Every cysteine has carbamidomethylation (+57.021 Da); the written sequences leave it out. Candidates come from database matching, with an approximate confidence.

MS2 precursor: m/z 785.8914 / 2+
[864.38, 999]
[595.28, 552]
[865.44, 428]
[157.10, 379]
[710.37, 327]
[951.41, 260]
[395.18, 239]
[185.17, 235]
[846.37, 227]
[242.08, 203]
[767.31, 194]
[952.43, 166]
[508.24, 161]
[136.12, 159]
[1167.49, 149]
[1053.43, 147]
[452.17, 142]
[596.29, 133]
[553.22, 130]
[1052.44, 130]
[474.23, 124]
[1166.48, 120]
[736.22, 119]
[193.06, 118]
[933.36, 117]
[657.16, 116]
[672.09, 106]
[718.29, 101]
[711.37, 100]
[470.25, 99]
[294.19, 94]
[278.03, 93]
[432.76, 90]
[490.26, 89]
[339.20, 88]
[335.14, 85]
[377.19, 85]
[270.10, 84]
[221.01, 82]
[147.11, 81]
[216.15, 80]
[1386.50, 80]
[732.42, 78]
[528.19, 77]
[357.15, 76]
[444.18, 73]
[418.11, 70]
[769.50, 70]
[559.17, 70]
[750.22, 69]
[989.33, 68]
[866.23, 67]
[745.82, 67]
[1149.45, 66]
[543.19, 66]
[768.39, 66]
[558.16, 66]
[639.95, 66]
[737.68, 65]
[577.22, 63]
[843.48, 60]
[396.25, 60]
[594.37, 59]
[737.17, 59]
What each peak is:
y1 +K	147.11
y2 +F	294.19
y3 +T	395.18
y4 +I	508.24
y5 +S	595.28
y6 +N(+0.98)	710.37
y7 +G	767.31
y8 +P	864.38
y8²⁺	432.76
y9 +S	951.41
y10 +T	1052.44
y11 +N	1166.48
y13 +GY	1386.50
b2 +AI	185.17
b3 +G	242.08
y4-H2O	490.26
y5-H2O	577.22
y8-H2O	846.37
y9-H2O	933.36
y11-NH3	1149.45
b9-H2O	843.48
a2	157.10
a4 or y3-H2O	377.19
Y immonium	136.12
y3 iso1	396.25
y5 iso1	596.29
y6 iso1	711.37
y7 iso1	768.39
y8 iso1	865.44
y9 iso1	952.43
Proposed peptide: AIGYNTSPGN(+0.98)SITFK [high]
PTMs: deamidation on N10 | Elemental formula: C70H107N17O24 | Precursor mass error: +0.5 ppm | Share of listed intensity explained: 66% | From protein: Ethyl tert-butyl ether degradation EthD (Tery_5021, Q10UZ1) | Residues: 125-139 | Taxon: Trichodesmium erythraeum | Residues the ladder does not order: A1-I2

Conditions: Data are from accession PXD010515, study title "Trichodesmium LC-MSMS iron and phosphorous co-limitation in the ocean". This one is from Trichodesmium erythraeum IMS101. Sample conditions: strain: IMS101. Proteins were subjected to digestion with trypsin. Acquisition instrument: Orbitrap Fusion. Fragments were measured at unit resolution, so match them within 0.5 m/z.